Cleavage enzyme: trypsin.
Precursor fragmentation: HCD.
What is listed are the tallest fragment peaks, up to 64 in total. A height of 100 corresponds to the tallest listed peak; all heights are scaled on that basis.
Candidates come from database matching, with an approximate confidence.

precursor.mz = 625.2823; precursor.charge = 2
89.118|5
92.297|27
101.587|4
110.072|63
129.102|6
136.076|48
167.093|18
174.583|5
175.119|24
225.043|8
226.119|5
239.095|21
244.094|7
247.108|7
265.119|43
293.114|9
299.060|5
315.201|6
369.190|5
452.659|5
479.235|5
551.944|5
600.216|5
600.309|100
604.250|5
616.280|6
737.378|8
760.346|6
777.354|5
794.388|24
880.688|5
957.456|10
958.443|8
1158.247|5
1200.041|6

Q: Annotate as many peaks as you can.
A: [(110.07, "imm H"), (136.08, "imm Y"), (175.12, "y1"), (226.12, "internal PQ"), (265.12, "a2"), (293.11, "b2"), (369.19, "y6++"), (479.24, "y8++"), (600.31, "y5"), (616.28, "prec-H2O++"), (737.38, "y6"), (777.35, "y7-NH3"), (794.39, "y7"), (957.46, "y8")]

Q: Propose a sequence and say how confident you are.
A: EYYGHPQAER (high, 99%)